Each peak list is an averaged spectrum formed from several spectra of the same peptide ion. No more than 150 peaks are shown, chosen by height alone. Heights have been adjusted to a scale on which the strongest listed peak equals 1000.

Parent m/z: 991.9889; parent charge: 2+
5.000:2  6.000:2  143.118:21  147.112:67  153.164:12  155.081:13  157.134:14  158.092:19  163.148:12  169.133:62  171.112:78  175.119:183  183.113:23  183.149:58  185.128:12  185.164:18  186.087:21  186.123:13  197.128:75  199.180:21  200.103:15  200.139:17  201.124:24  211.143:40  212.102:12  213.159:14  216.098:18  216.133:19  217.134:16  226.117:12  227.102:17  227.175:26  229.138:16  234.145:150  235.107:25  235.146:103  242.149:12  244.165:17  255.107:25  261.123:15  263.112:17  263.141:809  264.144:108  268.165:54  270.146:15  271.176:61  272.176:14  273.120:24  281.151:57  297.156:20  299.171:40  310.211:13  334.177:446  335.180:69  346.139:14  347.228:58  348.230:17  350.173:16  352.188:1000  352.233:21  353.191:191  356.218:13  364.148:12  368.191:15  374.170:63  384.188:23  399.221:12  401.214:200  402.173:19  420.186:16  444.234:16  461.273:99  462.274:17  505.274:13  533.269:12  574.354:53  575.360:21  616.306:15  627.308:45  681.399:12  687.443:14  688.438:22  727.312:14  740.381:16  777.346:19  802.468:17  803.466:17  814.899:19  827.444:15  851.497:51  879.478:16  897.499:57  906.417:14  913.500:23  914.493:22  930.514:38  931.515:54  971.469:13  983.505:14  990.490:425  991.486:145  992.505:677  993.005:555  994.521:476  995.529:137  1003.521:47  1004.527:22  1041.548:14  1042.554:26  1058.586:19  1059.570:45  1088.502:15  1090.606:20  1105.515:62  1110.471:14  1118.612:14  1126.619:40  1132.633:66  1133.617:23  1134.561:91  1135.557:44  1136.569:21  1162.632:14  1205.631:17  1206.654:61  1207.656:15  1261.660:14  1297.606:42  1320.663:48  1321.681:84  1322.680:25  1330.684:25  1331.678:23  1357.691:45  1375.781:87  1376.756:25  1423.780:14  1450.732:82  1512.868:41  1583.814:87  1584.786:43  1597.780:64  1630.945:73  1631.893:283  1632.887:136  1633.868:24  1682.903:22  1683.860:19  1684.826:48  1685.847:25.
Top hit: IGGASFEDFQQ[+0.9840]DLLNLSK
Confidence: very likely, 95%
Next best: IGGASFEDFQ[+0.9840]QDLLNLSK [long shot, 5%]
The fragments leave the site open.
Modified residues: deamidation on Q11 | Elemental formula: C88H135N21O31 | Calculated monoisotopic mass: 1981.9633 Da | Bonds covered: 15 of 17 | Protein match: Glutamate synthase [NADPH] large chain (gltB, P09831) | Taxon: Escherichia coli
Fragment assignments (best match): 234.145 [y2]; 461.273 [y4]; 1321.681 [y11]; 1450.732 [y12]; 171.112 [b2]; 147.112 [y1]; 1597.780 [y13]; 271.176 [a4]; 1206.654 [y10]; 347.228 [y3]; 931.515 [y8]; 574.354 [y5]; 1684.826 [y14]; 1059.570 [y9]; 299.171 [b4]; 1042.554 [y9-NH3]; 1685.847 [y14+i]; 1322.680 [y11+i]; 913.500 [y8-H2O]; 914.493 [y8-NH3]; 143.118 [a2]; 575.360 [y5+i]; 216.133 [y2-H2O]; 777.346 [b8]; 462.274 [y4+i]; 803.466 [y7+i]; 200.139 [a3]; 802.468 [y7]; 348.230 [y3+i]; 1207.656 [y10+i]; 368.191 [b5-H2O]; 272.176 [a4+i]; 906.417 [b9-H2O]; 687.443 [y6]; 1041.548 [y9-H2O]; 505.274 [a6]; 533.269 [b6]

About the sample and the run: organism=Escherichia coli. Ion dissociation was performed by HCD.